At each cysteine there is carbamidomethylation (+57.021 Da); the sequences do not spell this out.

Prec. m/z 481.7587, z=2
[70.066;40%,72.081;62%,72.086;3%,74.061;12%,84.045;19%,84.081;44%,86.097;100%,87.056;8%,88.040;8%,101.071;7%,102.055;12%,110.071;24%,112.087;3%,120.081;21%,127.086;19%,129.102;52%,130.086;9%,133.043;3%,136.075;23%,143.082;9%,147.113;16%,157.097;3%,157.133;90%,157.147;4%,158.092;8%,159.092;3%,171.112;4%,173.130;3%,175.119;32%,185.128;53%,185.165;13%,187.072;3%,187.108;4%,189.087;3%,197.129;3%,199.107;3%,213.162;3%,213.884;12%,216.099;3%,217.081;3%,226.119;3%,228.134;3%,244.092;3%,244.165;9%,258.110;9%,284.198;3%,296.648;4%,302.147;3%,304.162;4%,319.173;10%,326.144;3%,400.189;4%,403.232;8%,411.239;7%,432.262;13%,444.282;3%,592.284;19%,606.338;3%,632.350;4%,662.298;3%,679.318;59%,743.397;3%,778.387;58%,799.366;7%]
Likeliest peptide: AIVSCLSGR 0.99
Formula: C39H71N13O13S
Precursor error: +1.4 ppm
Share of listed intensity explained: 55%
Bonds covered: 6 of 8
Taxon: Dreissena polymorpha
Precursor neutral mass: 961.503 Da
Peaks accounted for: {"175.119": "y1", "319.173": "y3", "432.262": "y4", "592.284": "y5", "296.648": "y5++", "679.318": "y6", "778.387": "y7", "185.128": "b2", "284.198": "b3", "158.092": "y1-NH3", "302.147": "y3-NH3", "662.298": "y6-NH3", "157.133": "a2", "185.165": "int(IV-CO)", "187.108": "int(VS)", "213.162": "int(IV)", "72.081": "imm(V)", "86.097": "imm(L/I)", "112.087": "imm(R-NH3)", "133.043": "imm(C(cam))"}

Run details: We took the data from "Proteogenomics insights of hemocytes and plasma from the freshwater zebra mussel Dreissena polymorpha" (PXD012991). The material is from Dreissena polymorpha. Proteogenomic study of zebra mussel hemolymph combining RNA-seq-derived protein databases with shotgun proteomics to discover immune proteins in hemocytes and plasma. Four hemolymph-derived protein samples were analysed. The peptides come from proteins digested with trypsin. Acquisition instrument: Q Exactive.